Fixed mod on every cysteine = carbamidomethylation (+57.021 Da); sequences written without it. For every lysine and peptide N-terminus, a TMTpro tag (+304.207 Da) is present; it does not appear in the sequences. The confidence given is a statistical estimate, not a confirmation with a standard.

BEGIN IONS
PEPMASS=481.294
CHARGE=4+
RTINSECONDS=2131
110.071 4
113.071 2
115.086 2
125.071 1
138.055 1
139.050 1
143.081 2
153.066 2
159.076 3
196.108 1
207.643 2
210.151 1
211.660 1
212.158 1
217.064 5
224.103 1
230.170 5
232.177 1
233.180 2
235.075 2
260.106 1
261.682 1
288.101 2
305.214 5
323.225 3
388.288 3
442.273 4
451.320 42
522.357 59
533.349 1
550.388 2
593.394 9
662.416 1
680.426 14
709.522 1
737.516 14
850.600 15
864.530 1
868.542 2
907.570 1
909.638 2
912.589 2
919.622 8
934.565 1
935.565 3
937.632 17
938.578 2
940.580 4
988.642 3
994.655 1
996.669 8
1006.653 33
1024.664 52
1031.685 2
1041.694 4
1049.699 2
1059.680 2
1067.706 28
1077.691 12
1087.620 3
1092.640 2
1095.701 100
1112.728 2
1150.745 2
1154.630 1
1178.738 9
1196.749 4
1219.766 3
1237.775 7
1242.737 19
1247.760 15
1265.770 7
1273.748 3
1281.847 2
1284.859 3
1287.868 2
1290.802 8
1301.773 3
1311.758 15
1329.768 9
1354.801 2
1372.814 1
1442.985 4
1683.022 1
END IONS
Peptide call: KLSSAM(ox)SAAK (confidence 99%)
Chemical formula: C65[13C]21H151N15[15N]6O24S | Theoretical neutral mass: 1921.1488 Da | Intensity explained: 78% | Protein's organism: Rattus norvegicus | Measured neutral mass: 1921.147 Da | Order not fixed by the main ion series: none
Identified fragments: 451.32 y(1) | 522.36 y(2) | 261.68 y(2)²⁺ | 593.39 y(3) | 680.43 y(4) | 737.52 b(1) | 850.60 b(2) | 937.63 b(3) | 1024.66 b(4) | 1095.70 b(5) | 1242.74 b(6) | 1329.77 b(7) | 662.42 y(4)-H2O | 919.62 b(3)-H2O | 1006.65 b(4)-H2O | 1077.69 b(5)-H2O | 1178.74 b(6)-CH4SO | 1265.77 b(7)-CH4SO | 1311.76 b(7)-H2O | 709.52 a(1) | 909.64 a(3) | 996.67 a(4) | 1067.71 a(5) | 1301.77 a(7) | 115.09 internal AA-CO | 143.08 internal AA | 159.08 internal SA | 217.06 internal M(ox)S-H2O | 235.08 internal M(ox)S | 305.21 cleaved tag

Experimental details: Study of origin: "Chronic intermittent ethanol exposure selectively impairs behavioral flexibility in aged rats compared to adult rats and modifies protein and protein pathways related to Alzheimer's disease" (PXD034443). Derived from Rattus norvegicus. Experimental condition: material: hippocampus; time: young adult (8 weeks old at start); tmt mix: ethanol gavage and water gavage rats; fraction: 22. Enzyme: trypsin. Recorded on Q Exactive HF.